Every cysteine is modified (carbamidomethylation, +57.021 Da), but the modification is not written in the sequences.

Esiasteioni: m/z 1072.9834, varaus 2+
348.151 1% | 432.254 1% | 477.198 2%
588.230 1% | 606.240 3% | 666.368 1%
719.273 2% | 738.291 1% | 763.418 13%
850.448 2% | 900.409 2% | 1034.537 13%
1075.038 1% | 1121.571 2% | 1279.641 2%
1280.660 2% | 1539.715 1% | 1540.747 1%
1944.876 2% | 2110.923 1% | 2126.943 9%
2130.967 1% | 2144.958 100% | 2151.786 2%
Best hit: EAFEEMEGTSPSSPPHSVAR (confident)
Mods: none
Chemical formula: C90H137N25O34S
Precursor mass error: +2.0 ppm
Explained intensity: 88%
Backbone bonds with an ion: 11 of 19
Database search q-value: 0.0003
Protein: Tensin-1 (Tns1, E9Q0S6)
Protein positions: 1106-1125
Residues the ladder does not order: E1-A2, M6-E7, G8-T9, P11-S12, P15-H16, S17-R20
Peak annotations:
432.254: y4
666.368: y6 +PH
763.418: y7 +P
850.448: y8 +S
1034.537: y10 +PS
1121.571: y11 +S
1279.641: y13 +GT
1539.715: y15 +ME
1944.876: y18 +FEE
348.151: b3 +EAF
477.198: b4 +E
606.240: b5 +E
588.230: b5-H2O
719.273: b6-H2O
2144.958: p

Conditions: Source organism: Mus musculus. Peptides were produced with trypsin as the protease. Note that the instrument was timsTOF Pro. Processing: isotope clusters collapsed and converted to charge 1; other peaks left as measured.